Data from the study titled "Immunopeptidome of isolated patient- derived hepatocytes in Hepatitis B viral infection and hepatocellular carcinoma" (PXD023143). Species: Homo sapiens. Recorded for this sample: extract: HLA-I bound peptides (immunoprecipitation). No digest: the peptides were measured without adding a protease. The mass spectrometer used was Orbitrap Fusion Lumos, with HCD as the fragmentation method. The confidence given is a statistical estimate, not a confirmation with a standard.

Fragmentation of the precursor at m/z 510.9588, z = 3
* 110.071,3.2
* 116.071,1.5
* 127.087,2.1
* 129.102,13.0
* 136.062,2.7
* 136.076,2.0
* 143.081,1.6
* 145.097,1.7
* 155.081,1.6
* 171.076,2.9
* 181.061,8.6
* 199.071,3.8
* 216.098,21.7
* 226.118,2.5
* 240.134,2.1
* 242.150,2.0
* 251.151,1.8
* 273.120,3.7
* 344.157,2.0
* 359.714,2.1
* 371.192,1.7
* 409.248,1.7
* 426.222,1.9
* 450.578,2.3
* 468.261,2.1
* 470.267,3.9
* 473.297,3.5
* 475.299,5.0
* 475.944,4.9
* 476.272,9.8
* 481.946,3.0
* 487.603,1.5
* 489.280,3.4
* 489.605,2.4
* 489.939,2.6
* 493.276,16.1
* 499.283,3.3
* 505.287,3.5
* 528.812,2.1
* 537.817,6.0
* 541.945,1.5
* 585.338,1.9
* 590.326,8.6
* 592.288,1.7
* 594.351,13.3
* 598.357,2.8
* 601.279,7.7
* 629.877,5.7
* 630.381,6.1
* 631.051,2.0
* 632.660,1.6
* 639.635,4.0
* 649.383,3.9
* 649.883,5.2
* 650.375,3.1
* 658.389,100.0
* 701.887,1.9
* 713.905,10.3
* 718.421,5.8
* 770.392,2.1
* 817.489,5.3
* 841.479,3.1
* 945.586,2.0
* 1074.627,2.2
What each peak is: 475.299 [y_4], 590.326 [y_5], 718.421 [y_6], 359.714 [y_6²⁺], 817.489 [y_7], 409.248 [y_7²⁺], 945.586 [y_8], 473.297 [y_8²⁺], 1074.627 [y_9], 537.817 [y_9²⁺], 629.877 [y_11²⁺], 658.389 [y_12²⁺], 481.946 [y_13³⁺], 216.098 [b_2], 273.120 [b_3], 344.157 [b_4], 129.102 [y_1-H2O], 528.812 [y_9-H2O²⁺], 649.383 [y_12-H2O²⁺], 713.905 [y_13-NH3²⁺], 199.071 [b_2-NH3], 505.287 [precursor-NH3³⁺], 242.150 [int GAI], 371.192 [int GAIE], 630.381 [y_11²⁺ iso1], 649.883 [y_12-H2O²⁺ iso1]
Best hit: SQGAIEKVKDATRK
Est. probability: 99%
Modifications: none; Elemental formula: C64H115N21O22; Cleavages seen: 10 of 13; Protein match: Carbamoyl-phosphate synthase [ammonia], mitochondrial (CPS1, P31327); Location: 1216-1229; Protein's organism: Homo sapiens; Order not fixed by the main ion series: A11-K14